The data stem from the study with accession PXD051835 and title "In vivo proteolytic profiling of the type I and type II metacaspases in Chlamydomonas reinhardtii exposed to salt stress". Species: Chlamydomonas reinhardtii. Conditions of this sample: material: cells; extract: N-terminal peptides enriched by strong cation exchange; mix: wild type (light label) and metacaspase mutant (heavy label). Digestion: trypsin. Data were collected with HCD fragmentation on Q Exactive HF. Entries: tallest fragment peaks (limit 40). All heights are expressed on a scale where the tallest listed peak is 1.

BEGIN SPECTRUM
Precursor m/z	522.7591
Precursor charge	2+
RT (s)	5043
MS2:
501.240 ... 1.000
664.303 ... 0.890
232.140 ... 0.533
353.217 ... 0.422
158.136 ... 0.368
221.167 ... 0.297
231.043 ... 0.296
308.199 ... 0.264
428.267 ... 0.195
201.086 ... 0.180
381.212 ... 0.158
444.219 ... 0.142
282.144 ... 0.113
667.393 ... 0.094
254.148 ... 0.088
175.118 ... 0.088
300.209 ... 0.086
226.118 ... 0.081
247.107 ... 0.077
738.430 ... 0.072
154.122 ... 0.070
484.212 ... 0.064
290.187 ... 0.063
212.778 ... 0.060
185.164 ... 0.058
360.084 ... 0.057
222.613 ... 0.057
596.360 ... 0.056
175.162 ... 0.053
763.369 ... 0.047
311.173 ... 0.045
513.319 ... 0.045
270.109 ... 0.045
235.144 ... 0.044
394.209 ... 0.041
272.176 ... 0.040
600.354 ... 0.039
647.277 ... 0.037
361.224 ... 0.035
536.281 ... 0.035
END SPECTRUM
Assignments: 175.118: y1, 232.140: y2, 444.219: y4, 501.240: y5, 664.303: y6, 763.369: y7, 282.144: b3, 381.212: b4, 484.212: y5-NH3, 647.277: y6-NH3, 254.148: a3, 353.217: a4, 270.109: internal-GPD
Peptide matches:
1) (pyro)-QGLVYGPDGR, almost certain
PTMs: cyclisation to pyroglutamate on the N-terminus; Molecular formula: C46H69N13O15; Precursor error: +0.0 ppm; Bonds covered: 6 of 9; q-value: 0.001; Protein: Aldehyde dehydrogenase domain-containing protein (CHLRE_12g501050v5, A0A2K3D385); Taxon: Chlamydomonas reinhardtii; Observed mass: 1043.504 Da; Order not shown by the fragments: Q1-L3, P7-D8